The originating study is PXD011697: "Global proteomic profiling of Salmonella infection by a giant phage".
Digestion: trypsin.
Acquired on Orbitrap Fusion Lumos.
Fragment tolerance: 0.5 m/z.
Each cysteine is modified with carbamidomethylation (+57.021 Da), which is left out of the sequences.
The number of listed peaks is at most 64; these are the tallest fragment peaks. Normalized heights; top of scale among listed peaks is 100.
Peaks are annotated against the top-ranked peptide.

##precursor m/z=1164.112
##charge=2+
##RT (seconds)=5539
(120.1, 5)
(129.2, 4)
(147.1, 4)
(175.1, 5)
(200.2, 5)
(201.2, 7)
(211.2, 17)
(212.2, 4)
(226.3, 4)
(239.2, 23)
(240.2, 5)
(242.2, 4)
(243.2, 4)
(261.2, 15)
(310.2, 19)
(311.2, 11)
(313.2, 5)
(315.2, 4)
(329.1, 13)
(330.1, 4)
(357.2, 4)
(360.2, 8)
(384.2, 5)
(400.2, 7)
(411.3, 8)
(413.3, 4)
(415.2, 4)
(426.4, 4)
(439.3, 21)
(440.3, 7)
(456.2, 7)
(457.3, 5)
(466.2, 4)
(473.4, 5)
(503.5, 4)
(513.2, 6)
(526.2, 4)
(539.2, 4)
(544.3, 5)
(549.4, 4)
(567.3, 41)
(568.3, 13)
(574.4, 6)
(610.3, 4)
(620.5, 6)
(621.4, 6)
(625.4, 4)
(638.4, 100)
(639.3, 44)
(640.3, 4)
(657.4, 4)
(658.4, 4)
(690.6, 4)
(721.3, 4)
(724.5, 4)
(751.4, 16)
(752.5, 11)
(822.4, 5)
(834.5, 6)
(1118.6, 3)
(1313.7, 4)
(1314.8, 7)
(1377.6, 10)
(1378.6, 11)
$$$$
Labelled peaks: 129.2 [y1-H2O]; 147.1 [y1]; 211.2 [a2]; 239.2 [b2]; 261.2 [y2]; 310.2 [b3]; 360.2 [y3]; 411.3 [a4]; 439.3 [b4]; 440.3 [b4 isotope]; 456.2 [y4-NH3]; 473.4 [y4]; 539.2 [a5]; 549.4 [b5-H2O]; 567.3 [b5]; 568.3 [b5 isotope]; 574.4 [y5]; 610.3 [a6]; 620.5 [b6-H2O]; 621.4 [b6-NH3]; 638.4 [b6]; 639.3 [b6 isotope]; 721.3 [y6]; 751.4 [b7]; 822.4 [b8]; 834.5 [y7]; 1377.6 [y12]; 1378.6 [y12 isotope]
Candidate: [Delta:H(2)C(2)]-VLAEQALAQPTTDELM[Oxidation]TLVNK
ID confidence: 0.90
Calculated mass: 2326.2090 Da; Intensity explained: 70%; Cleavages seen: 15 of 20; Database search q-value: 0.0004